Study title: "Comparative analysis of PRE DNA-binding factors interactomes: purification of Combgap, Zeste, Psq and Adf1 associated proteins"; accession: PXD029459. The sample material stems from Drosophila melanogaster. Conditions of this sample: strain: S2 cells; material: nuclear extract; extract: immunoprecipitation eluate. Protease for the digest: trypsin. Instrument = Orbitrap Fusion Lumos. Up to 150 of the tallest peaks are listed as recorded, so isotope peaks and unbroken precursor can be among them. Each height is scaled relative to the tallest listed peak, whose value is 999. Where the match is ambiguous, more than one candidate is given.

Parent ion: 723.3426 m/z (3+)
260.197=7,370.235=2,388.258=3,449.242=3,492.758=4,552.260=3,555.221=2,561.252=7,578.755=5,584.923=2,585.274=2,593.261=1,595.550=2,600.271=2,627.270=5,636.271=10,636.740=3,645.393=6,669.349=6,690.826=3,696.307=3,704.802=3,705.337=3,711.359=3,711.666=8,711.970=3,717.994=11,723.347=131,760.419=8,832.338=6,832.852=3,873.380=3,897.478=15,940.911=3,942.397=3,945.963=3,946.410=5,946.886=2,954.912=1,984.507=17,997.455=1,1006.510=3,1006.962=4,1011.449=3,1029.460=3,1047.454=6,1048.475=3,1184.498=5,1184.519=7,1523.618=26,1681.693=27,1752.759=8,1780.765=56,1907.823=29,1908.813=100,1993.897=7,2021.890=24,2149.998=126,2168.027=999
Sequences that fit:
1. HREESFSSSHSHDSAVQIK (confidence 90%)
Chemical formula: C90H138N30O33
Precursor mass error: +0.8 ppm
Matched intensity: 21%
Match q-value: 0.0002
Organism: Drosophila melanogaster
Observed mass: 2167.006 Da
Order not shown by the fragments: H1-E4, S5-S7, S14-A15
Fragment matches: [(260.197, "y2"), (388.258, "y3"), (645.393, "y6"), (760.419, "y7"), (897.478, "y8"), (449.242, "y8++"), (984.507, "y9"), (492.758, "y9++"), (552.260, "b4"), (873.380, "b7"), (1047.454, "b9"), (1184.498, "b10"), (636.271, "b11++"), (704.802, "b12++"), (1523.618, "b13"), (1681.693, "b15"), (1780.765, "b16"), (1908.813, "b17"), (954.912, "b17++"), (2021.890, "b18"), (1011.449, "b18++"), (1006.962, "y18-H2O++"), (942.397, "b8-H2O"), (627.270, "b11-H2O++"), (832.338, "b15-H2O++"), (946.410, "b17-NH3++"), (1752.759, "a16"), (1993.897, "a18")]